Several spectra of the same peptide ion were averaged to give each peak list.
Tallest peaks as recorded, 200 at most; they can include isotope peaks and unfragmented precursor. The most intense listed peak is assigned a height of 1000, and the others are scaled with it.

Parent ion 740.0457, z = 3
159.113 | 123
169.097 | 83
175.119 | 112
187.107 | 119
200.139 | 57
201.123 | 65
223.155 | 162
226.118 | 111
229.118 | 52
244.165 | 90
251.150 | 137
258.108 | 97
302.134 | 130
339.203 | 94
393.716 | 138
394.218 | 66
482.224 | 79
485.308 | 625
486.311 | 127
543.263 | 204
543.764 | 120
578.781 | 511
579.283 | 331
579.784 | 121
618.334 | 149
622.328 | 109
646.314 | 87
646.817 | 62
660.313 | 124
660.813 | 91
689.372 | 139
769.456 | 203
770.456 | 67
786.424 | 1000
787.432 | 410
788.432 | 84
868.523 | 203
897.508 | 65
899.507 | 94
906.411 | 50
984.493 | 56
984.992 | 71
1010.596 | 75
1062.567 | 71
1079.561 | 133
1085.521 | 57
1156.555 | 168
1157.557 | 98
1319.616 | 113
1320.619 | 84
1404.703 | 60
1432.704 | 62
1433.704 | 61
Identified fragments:
  175.12 y1
  618.33 y5
  689.37 y6
  786.42 y7
  393.72 y7²⁺
  899.51 y8
  1062.57 y9
  984.49 y16²⁺
  251.15 b2
  1085.52 b8
  543.26 b8²⁺
  1156.56 b9
  578.78 b9²⁺
  1319.62 b10
  660.31 b10²⁺
  1432.70 b11
  223.16 a2
  1404.70 a11
  159.11 internal SV-CO
  169.10 internal PA
  187.11 internal SV
  394.22 y7²⁺ M+1
  543.76 b8²⁺ M+1
  579.28 b9²⁺ M+1
  579.78 b9²⁺ M+2
  660.81 b10²⁺ M+1
  787.43 y7 M+1
  788.43 y7 M+2
  984.99 y16²⁺ M+1
  1157.56 b9 M+1
  1320.62 b10 M+1
  1433.70 b11 M+1
Peptide call: HILREC[Carbamidomethyl]FEAYLPASVAWR
Certainty: highly likely
Modifications: carbamidomethylation on C6
Formula: C102H152N28O26S
Explained intensity: 67%
Protein match: Asparagine synthetase B [glutamine-hydrolyzing] (asnB, P22106)
Residues: 431-448
Residues whose order the peaks leave open: H1-I2, L3-E8, S14-W17

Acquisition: The origin of the sample is Escherichia coli. Method used for fragmentation: HCD.